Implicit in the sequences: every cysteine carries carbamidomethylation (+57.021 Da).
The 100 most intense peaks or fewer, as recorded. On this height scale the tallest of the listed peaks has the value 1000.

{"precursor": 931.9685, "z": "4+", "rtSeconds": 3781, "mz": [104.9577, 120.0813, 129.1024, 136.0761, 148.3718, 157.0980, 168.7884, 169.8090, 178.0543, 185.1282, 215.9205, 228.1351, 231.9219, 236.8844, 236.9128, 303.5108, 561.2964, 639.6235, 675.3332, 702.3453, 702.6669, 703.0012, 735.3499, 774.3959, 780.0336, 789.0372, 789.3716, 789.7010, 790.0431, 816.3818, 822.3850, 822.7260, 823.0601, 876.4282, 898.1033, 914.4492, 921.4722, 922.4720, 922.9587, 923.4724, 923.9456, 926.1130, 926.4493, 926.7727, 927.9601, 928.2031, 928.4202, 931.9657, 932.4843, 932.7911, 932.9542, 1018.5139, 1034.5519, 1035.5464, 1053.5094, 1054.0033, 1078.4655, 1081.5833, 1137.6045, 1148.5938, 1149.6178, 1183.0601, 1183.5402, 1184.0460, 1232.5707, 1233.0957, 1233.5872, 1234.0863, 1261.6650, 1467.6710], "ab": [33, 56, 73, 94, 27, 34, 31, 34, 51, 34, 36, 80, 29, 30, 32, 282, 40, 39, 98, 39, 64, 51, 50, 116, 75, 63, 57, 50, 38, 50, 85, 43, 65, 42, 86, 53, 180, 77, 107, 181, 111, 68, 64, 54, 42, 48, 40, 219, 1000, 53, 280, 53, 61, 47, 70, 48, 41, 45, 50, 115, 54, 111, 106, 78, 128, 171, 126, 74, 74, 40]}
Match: TSKDPDRAMM(ox)VLNYLHTDPYVINLFVNGIEDK (confidence 0.60) / TSKDPDRAM(ox)MVLNYLHTDPYVINLFVNGIEDK (confidence 0.30)
Protein match: ABC transporter substrate-binding protein (KB449_19570, A0ABT6TMN1)
Location: 378-409
Precursor neutral mass: 3723.845 Da
Assignments, assuming the first: 120.0813 (imm F), 129.1024 (y1-H2O), 136.0761 (imm Y), 561.2964 (y5), 675.3332 (y6), 702.3453 (b18+++), 774.3959 (y7), 789.0372 (b20+++), 789.3716 (b20+++ isotope), 789.7010 (b20+++ 2nd isotope), 876.4282 (b15++), 921.4722 (y8), 922.4720 (y8 isotope), 931.9657 (parent++++), 1034.5519 (y9), 1035.5464 (y9 isotope), 1148.5938 (y10), 1183.0601 (b20++), 1232.5707 (b21++), 1261.6650 (y11)

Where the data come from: organism=Cohnella sp. Sample conditions: strain: 56 VKM B-36720; genome: JAZDQE000000000; material: culture supernatant (secretome); extract: in-gel tryptic digest. Proteolytic enzyme: trypsin. Spectra were recorded on Q Exactive HF using HCD fragmentation.